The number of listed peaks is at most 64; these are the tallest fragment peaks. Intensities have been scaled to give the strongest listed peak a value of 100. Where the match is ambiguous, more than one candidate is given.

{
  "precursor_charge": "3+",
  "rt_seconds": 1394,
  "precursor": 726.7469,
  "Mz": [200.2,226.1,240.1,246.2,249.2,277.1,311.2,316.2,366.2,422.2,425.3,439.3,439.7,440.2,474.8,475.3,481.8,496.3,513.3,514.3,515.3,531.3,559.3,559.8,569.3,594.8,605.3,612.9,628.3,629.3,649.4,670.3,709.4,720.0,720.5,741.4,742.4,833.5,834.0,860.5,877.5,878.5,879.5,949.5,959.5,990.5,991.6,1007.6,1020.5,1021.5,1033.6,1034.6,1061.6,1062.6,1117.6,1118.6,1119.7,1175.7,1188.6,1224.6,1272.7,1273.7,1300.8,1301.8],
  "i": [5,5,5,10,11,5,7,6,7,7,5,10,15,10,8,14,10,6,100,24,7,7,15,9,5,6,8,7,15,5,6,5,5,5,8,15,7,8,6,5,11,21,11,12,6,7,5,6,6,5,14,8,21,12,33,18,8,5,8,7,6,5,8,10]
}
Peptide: RHQKVVEIAPAAHLDPQLR (0.99)
Molecular formula: C96H160N32O26
Precursor error: +0.3 ppm
Share of listed intensity explained: 65%
Bond coverage: 11 of 18
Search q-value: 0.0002
Protein: Pyruvate carboxylase, mitochondrial (PC, P11498)
Measured neutral mass: 2177.219 Da
Order not shown by the fragments: R1-Q3, K4-V5, V6-E7, P16-R19
Annotated peaks: 277.1 b2-NH3; 422.2 b3; 439.3 b7^2; 440.2 y7^2; 475.3 y8^2; 513.3 y4; 514.3 y4 13C; 531.3 b9^2; 559.3 y10^2; 594.8 y11^2; 628.3 y5; 629.3 y5 13C; 649.4 b5; 720.5 a6; 741.4 y6; 742.4 y6 13C; 833.5 b15^2; 877.5 b7; 878.5 y7; 879.5 y7 13C; 949.5 y8; 990.5 b8; 1020.5 y9; 1061.6 b9; 1062.6 b9 13C; 1117.6 y10; 1118.6 y10 13C; 1188.6 y11; 1300.8 b12; 1301.8 y12

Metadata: Origin (species): Homo sapiens. Recorded for this sample: strain: HEK293A; material: cells; genotype: co-transfected NTD-RRP1B and CTD-PP1g split TurboID; treatment: biotin labeling; time: 4 h biotin labeling; extract: streptavidin affinity purification, on-bead digestion. Digestion enzyme: trypsin. The fragmentation method was HCD, and the measurements were made on LTQ Orbitrap. MS2 resolution: low (0.5 m/z tolerance).